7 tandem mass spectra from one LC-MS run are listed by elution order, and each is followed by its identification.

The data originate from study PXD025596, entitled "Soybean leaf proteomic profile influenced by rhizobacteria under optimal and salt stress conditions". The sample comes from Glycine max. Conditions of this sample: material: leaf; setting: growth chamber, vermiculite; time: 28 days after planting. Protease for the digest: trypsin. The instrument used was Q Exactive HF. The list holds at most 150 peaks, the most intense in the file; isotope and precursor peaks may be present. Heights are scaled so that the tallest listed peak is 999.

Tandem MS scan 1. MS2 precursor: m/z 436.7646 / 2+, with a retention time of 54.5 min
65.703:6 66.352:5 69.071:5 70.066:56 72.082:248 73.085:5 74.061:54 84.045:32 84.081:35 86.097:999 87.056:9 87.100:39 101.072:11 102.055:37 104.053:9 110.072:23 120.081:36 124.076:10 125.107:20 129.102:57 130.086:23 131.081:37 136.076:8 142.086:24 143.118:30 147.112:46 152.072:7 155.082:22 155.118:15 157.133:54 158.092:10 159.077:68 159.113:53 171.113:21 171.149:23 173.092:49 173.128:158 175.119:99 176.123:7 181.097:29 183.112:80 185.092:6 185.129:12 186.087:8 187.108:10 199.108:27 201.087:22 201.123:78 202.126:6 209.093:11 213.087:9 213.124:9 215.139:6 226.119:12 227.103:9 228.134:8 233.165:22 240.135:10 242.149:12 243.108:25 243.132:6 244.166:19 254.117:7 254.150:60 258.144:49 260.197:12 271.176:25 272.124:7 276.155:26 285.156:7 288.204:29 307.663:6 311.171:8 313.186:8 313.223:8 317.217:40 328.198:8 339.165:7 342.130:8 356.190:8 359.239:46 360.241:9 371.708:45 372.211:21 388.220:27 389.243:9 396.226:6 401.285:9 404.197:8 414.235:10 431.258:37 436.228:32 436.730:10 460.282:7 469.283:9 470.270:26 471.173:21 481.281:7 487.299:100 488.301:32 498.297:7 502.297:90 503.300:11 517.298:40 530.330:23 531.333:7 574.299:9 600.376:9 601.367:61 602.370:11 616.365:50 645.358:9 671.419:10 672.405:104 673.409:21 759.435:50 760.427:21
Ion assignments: [(147.112, "y1 +K"), (260.197, "y2 +L"), (317.217, "y3 +G"), (431.258, "y4 +N"), (502.297, "y5 +A"), (601.367, "y6 +V"), (672.405, "y7 +A"), (759.435, "y8 +S"), (201.123, "b2 +LS"), (129.102, "y1-H2O"), (130.086, "y1-NH3"), (414.235, "y4-NH3"), (371.708, "y8-NH3++"), (183.112, "b2-H2O"), (254.150, "b3-H2O"), (173.128, "a2"), (244.166, "a3"), (131.081, "internal SA-CO"), (143.118, "internal AV-CO"), (158.092, "internal AN-CO"), (159.077, "internal SA"), (171.113, "internal AV"), (186.087, "internal AN"), (240.135, "internal SAV-H2O"), (242.149, "internal AVA"), (243.108, "internal ANG"), (258.144, "internal SAV"), (285.156, "internal VAN"), (356.190, "internal AVAN"), (72.082, "immonium V"), (84.081, "immonium K-NH3"), (86.097, "immonium L/I"), (87.056, "immonium N"), (73.085, "immonium V M+1"), (87.100, "immonium L/I M+1"), (202.126, "b2 M+1"), (372.211, "y8-NH3++ M+1"), (503.300, "y5 M+1"), (602.370, "y6 M+1"), (673.409, "y7 M+1")]
Match: LSAVANGLK
Conf.: 0.99
Formula: C38H69N11O12; Matched intensity: 63%; Observed mass: 871.515 Da

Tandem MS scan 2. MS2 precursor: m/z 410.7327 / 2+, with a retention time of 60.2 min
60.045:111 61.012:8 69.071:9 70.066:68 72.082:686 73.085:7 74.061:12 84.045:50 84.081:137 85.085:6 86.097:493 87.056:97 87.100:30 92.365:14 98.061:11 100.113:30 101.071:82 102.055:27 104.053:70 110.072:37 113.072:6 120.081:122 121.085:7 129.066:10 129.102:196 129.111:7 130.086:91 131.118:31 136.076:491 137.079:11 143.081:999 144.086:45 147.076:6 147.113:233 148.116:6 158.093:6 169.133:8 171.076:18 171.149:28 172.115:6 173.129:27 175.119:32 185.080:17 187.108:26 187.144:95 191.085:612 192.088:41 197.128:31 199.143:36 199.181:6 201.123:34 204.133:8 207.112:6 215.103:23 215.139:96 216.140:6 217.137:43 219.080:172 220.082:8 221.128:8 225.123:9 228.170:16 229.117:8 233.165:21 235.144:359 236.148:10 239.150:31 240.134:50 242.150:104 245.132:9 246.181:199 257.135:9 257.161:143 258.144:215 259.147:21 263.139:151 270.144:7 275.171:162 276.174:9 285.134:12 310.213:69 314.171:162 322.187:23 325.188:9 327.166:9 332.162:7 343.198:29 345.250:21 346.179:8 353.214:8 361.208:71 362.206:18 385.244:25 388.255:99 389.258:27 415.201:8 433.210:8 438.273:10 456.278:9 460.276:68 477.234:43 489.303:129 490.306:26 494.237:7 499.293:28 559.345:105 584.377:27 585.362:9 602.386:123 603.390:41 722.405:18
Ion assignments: [(147.113, "y1 +K"), (275.171, "y2 +Q"), (388.255, "y3 +I"), (489.303, "y4 +T"), (602.386, "y5 +L"), (219.080, "b2 +SM"), (332.162, "b3 +L"), (433.210, "b4 +T"), (129.102, "y1-H2O"), (130.086, "y1-NH3"), (257.161, "y2-H2O"), (258.144, "y2-NH3"), (584.377, "y5-H2O"), (585.362, "y5-NH3"), (415.201, "b4-H2O"), (60.045, "a1"), (191.085, "a2"), (325.188, "internal TIQ-H2O"), (343.198, "internal TIQ"), (346.179, "internal MLT"), (456.278, "internal LTIQ"), (74.061, "immonium T"), (84.045, "immonium Q-NH3"), (84.081, "immonium K-NH3"), (86.097, "immonium L/I"), (101.071, "immonium Q"), (104.053, "immonium M"), (85.085, "immonium K-NH3 M+1"), (87.100, "immonium L/I M+1"), (148.116, "y1 M+1"), (192.088, "a2 M+1"), (220.082, "b2 M+1"), (259.147, "y2-NH3 M+1"), (276.174, "y2 M+1"), (389.258, "y3 M+1"), (490.306, "y4 M+1"), (603.390, "y5 M+1")]
Match: SMLTIQK
Conf.: 0.99
Formula: C35H65N9O11S; Matched intensity: 41%; Observed mass: 819.451 Da

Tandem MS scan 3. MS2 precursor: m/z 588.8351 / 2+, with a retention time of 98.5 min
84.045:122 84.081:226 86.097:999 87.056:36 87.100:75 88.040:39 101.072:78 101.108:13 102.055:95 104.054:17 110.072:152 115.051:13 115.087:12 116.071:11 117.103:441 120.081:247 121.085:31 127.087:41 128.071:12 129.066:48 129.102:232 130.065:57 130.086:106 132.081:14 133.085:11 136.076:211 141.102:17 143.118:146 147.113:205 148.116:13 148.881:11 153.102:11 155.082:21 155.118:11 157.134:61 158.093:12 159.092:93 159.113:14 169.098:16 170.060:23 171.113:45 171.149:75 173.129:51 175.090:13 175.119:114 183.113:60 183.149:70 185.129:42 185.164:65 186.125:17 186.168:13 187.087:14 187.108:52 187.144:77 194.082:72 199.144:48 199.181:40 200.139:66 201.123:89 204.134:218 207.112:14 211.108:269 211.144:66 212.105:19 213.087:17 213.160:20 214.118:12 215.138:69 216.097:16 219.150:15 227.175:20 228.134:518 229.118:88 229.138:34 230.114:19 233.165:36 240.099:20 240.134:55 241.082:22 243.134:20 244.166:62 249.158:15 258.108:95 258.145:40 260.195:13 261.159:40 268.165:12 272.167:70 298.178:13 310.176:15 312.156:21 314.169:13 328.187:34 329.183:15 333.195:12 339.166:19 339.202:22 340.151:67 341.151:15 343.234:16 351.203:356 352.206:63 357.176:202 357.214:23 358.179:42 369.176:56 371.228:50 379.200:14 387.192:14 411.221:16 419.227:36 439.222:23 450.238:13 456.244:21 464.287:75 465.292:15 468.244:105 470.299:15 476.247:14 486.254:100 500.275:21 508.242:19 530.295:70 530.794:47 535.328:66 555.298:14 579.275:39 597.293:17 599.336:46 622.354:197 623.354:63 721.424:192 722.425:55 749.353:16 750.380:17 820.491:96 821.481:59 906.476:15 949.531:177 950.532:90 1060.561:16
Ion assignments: [(147.113, "y1 +K"), (204.134, "y2 +G"), (351.203, "y3 +F"), (464.287, "y4 +I"), (535.328, "y5 +A"), (268.165, "y5++"), (622.354, "y6 +S"), (721.424, "y7 +V"), (820.491, "y8 +V"), (949.531, "y9 +E"), (228.134, "b2 +VQ"), (357.176, "b3 +E"), (456.244, "b4 +V"), (129.102, "y1-H2O"), (130.086, "y1-NH3"), (186.125, "y2-H2O"), (187.108, "y2-NH3"), (333.195, "y3-H2O"), (1060.561, "y10-NH3"), (530.295, "y10-H2O++"), (211.108, "b2-NH3"), (339.166, "b3-H2O"), (340.151, "b3-NH3"), (439.222, "b4-NH3"), (200.139, "a2"), (329.183, "a3"), (157.134, "internal AI-CO"), (171.149, "internal VV-CO"), (185.129, "internal AI"), (199.144, "internal VV"), (201.123, "internal EV-CO"), (229.118, "internal EV"), (230.114, "internal QE-CO"), (233.165, "internal IF-CO"), (240.099, "internal QE-H2O"), (240.134, "internal VSA-H2O"), (258.108, "internal QE"), (258.145, "internal VSA"), (261.159, "internal IF"), (310.176, "internal EVV-H2O"), (328.187, "internal EVV"), (357.214, "internal VVSA"), (371.228, "internal VSAI"), (419.227, "internal SAIF"), (84.045, "immonium E-H2O"), (84.081, "immonium K-NH3"), (86.097, "immonium L/I"), (101.072, "immonium Q"), (101.108, "immonium K"), (102.055, "immonium E"), (120.081, "immonium F"), (87.100, "immonium L/I M+1"), (121.085, "immonium F M+1"), (148.116, "y1 M+1"), (229.138, "b2 M+1"), (341.151, "b3-NH3 M+1"), (352.206, "y3 M+1"), (358.179, "b3 M+1"), (465.292, "y4 M+1"), (530.794, "y10-H2O++ M+1"), (623.354, "y6 M+1"), (722.425, "y7 M+1"), (950.532, "y9 M+1")]
Match: VQEVVSAIFGK
Conf.: 0.99
Formula: C54H89N13O16; Matched intensity: 66%; Observed mass: 1175.656 Da

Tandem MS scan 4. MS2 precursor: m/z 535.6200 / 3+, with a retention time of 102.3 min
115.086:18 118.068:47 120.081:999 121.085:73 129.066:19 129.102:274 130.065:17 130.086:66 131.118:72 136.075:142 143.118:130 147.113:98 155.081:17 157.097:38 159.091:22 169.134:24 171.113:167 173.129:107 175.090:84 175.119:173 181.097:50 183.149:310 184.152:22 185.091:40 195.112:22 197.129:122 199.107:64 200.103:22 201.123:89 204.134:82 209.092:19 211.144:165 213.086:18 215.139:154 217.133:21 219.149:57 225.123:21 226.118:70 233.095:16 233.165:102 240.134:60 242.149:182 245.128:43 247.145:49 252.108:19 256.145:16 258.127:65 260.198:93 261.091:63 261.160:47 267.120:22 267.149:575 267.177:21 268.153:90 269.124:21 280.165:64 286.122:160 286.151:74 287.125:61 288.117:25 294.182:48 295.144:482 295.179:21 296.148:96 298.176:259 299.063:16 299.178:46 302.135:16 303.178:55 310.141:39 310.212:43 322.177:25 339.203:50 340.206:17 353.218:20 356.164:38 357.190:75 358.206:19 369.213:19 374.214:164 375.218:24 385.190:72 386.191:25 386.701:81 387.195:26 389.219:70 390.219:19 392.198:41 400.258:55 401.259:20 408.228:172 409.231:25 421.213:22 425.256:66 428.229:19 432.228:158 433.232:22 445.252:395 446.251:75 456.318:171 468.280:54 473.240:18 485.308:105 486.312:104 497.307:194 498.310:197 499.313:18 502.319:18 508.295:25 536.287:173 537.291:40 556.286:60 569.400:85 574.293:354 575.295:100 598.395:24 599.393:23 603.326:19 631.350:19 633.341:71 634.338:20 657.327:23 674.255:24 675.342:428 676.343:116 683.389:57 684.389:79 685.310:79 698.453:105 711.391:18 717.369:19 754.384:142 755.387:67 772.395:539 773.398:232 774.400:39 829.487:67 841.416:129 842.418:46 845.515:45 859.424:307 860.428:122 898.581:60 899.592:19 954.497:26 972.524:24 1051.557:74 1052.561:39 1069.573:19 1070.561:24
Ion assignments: [(175.119, "y1 +R"), (303.178, "y2 +Q"), (374.214, "y3 +A"), (445.252, "y4 +A"), (574.293, "y5 +E"), (675.342, "y6 +T"), (772.395, "y7 +P"), (386.701, "y7++"), (859.424, "y8 +S"), (1069.573, "y10 +PL"), (295.144, "b2 +FF"), (408.228, "b3 +L"), (633.341, "b5 +QP"), (286.151, "y2-NH3"), (357.190, "y3-NH3"), (428.229, "y4-NH3"), (556.286, "y5-H2O"), (657.327, "y6-H2O"), (754.384, "y7-H2O"), (841.416, "y8-H2O"), (421.213, "y8-H2O++"), (954.497, "y9-H2O"), (1051.557, "y10-H2O"), (267.149, "a2"), (157.097, "internal SP-CO"), (171.113, "internal PT-CO"), (173.129, "internal LS-CO"), (181.097, "internal PT-H2O"), (183.149, "internal PL-CO"), (185.091, "internal SP"), (199.107, "internal PT"), (200.103, "internal AQ"), (201.123, "internal LS"), (211.144, "internal PL"), (226.118, "internal QP"), (233.165, "internal FL-CO"), (242.149, "internal LQ"), (261.160, "internal FL"), (280.165, "internal PLS-H2O"), (298.176, "internal PLS"), (302.135, "internal TEA"), (339.203, "internal LQP"), (389.219, "internal FLQ"), (120.081, "immonium F"), (121.085, "immonium F M+1"), (184.152, "internal PL-CO M+1"), (268.153, "a2 M+1"), (296.148, "b2 M+1"), (299.178, "internal PLS M+1"), (340.206, "internal LQP M+1"), (375.218, "y3 M+1"), (390.219, "internal FLQ M+1"), (409.231, "b3 M+1"), (446.251, "y4 M+1"), (575.295, "y5 M+1"), (634.338, "b5 M+1"), (676.343, "y6 M+1"), (755.387, "y7-H2O M+1"), (773.398, "y7 M+1"), (774.400, "y7 M+2"), (842.418, "y8-H2O M+1"), (860.428, "y8 M+1"), (1052.561, "y10-H2O M+1")]
Match: FFLQPLSPTEAAQR
Conf.: 0.99
Formula: C74H113N19O21; Matched intensity: 64%; Observed mass: 1603.838 Da

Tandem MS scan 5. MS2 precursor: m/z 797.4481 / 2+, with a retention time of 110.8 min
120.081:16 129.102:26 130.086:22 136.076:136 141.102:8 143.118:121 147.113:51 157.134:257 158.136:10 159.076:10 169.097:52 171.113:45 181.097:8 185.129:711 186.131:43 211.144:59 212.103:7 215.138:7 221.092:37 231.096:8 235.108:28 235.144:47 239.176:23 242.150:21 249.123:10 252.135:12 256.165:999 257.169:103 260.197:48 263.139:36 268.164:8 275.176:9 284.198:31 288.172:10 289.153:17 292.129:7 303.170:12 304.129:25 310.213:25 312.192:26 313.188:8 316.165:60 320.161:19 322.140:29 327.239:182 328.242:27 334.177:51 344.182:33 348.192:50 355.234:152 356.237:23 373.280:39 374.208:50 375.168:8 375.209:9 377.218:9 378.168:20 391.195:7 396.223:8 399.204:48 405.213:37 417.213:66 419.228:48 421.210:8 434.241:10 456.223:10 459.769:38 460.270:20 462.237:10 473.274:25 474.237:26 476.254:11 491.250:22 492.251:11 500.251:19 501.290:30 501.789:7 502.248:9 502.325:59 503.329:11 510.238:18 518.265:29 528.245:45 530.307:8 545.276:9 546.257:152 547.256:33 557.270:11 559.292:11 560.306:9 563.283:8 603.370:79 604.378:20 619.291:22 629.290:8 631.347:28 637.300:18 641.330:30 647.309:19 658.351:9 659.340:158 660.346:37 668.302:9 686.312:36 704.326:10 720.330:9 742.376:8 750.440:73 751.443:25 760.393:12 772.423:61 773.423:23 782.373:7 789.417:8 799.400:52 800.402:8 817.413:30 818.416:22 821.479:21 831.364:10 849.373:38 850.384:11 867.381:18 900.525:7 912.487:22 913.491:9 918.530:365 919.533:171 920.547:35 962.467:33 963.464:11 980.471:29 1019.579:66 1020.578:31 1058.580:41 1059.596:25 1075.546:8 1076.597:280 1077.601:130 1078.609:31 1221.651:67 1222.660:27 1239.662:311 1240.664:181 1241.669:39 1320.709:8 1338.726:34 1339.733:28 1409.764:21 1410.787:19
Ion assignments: [(147.113, "y1 +K"), (260.197, "y2 +I"), (373.280, "y3 +I"), (502.325, "y4 +E"), (603.370, "y5 +T"), (750.440, "y6 +F"), (821.479, "y7 +A"), (918.530, "y8 +P"), (459.769, "y8++"), (1019.579, "y9 +T"), (1076.597, "y10 +G"), (1239.662, "y11 +Y"), (1338.726, "y12 +V"), (1409.764, "y13 +A"), (185.129, "b2 +AL"), (256.165, "b3 +A"), (355.234, "b4 +V"), (129.102, "y1-H2O"), (130.086, "y1-NH3"), (900.525, "y8-H2O"), (501.290, "y9-H2O++"), (1058.580, "y10-H2O"), (1221.651, "y11-H2O"), (1320.709, "y12-H2O"), (658.351, "b7-H2O"), (157.134, "a2"), (327.239, "a4"), (141.102, "internal PA-CO"), (143.118, "internal AV-CO"), (159.076, "internal GT"), (169.097, "internal PA"), (171.113, "internal AV"), (221.092, "internal YG"), (231.096, "internal TE"), (235.144, "internal VY-CO"), (249.123, "internal FT"), (263.139, "internal VY"), (284.198, "internal LAV"), (304.129, "internal YGT-H2O"), (316.165, "internal PAF"), (320.161, "internal VYG"), (322.140, "internal YGT"), (334.177, "internal AVY"), (344.182, "internal TEI"), (378.168, "internal FTE"), (391.195, "internal AVYG"), (417.213, "internal TPAF"), (421.210, "internal VYGT"), (491.250, "internal FTEI"), (546.257, "internal PAFTE"), (659.340, "internal PAFTEI"), (120.081, "immonium F"), (136.076, "immonium Y"), (158.136, "a2 M+1"), (186.131, "b2 M+1"), (257.169, "b3 M+1"), (328.242, "a4 M+1"), (356.237, "b4 M+1"), (460.270, "y8++ M+1"), (492.251, "internal FTEI M+1"), (501.789, "y9-H2O++ M+1"), (503.329, "y4 M+1"), (547.256, "internal PAFTE M+1"), (604.378, "y5 M+1"), (660.346, "internal PAFTEI M+1"), (751.443, "y6 M+1"), (919.533, "y8 M+1"), (1020.578, "y9 M+1"), (1077.601, "y10 M+1"), (1078.609, "y10 M+2"), (1222.660, "y11-H2O M+1"), (1240.664, "y11 M+1"), (1241.669, "y11 M+2"), (1339.733, "y12 M+1")]
Match: ALAVYGTPAFTEIIK
Conf.: 0.99
Formula: C76H120N16O21; Matched intensity: 80%; Observed mass: 1592.882 Da

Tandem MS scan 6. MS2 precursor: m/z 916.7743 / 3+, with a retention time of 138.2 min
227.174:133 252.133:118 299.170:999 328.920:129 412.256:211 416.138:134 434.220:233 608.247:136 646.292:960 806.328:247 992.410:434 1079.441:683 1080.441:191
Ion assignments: [(434.220, "y3 +C(+57.02)VR"), (646.292, "y5 +PD"), (806.328, "y6 +C(+57.02)"), (992.410, "y7 +W"), (1079.441, "y8 +S"), (299.170, "b3 +ANL"), (412.256, "b4 +I"), (227.174, "internal LI"), (1080.441, "y8 M+1")]
Match: ANLILFLADNDPATSLSWC(+57.02)PDC(+57.02)VR
Conf.: 0.90
Formula: C120H186N32O38S2; Matched intensity: 89%; Observed mass: 2747.301 Da

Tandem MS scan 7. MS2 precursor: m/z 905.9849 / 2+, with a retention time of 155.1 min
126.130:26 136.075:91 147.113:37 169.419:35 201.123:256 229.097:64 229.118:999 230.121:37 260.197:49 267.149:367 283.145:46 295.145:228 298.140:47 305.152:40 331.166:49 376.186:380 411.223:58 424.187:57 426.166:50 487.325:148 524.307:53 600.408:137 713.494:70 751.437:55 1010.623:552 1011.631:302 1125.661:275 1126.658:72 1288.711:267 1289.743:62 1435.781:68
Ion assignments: [(147.113, "y1 +K"), (260.197, "y2 +L"), (487.325, "y5 +GGL"), (600.408, "y6 +L"), (713.494, "y7 +L"), (1010.623, "y10 +PAE"), (1125.661, "y11 +D"), (1288.711, "y12 +Y"), (1435.781, "y13 +F"), (229.118, "b2 +VE"), (376.186, "b3 +F"), (201.123, "a2"), (267.149, "internal FF-CO"), (295.145, "internal FF"), (298.140, "internal PAE"), (411.223, "internal PAEL"), (424.187, "internal EFF"), (426.166, "internal FYD"), (524.307, "internal PAELL"), (136.075, "immonium Y"), (230.121, "b2 M+1"), (1011.631, "y10 M+1"), (1126.658, "y11 M+1")]
Match: VEFFYDPAELLGGLLK
Conf.: 0.99
Formula: C88H131N17O24; Matched intensity: 92%; Observed mass: 1809.955 Da